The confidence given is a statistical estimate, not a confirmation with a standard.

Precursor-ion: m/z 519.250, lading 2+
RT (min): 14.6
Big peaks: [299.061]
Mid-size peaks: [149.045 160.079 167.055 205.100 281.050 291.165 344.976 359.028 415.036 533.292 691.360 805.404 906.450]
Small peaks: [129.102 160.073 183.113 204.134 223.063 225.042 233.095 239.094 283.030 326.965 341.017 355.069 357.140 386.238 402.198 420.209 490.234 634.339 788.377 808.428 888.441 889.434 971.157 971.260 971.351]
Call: MTNGTLESGK, confident
Elemental formula: C41H72N12O17S | Explained intensity: 31% | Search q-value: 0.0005
Assignments: 204.134 y2; 291.165 y3; 420.209 y4; 533.292 y5; 634.339 y6; 691.360 y7; 805.404 y8; 906.450 y9; 233.095 b2; 129.102 y1-H2O; 402.198 y4-H2O; 788.377 y8-NH3; 888.441 y9-H2O; 205.100 a2

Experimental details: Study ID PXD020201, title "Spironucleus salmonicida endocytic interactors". The sample originates from Spironucleus salmonicida. Conditions of this sample: extract: native anti-HA co-immunoprecipitation eluate. Digestion protease: trypsin. Acquisition instrument: Orbitrap Fusion Lumos.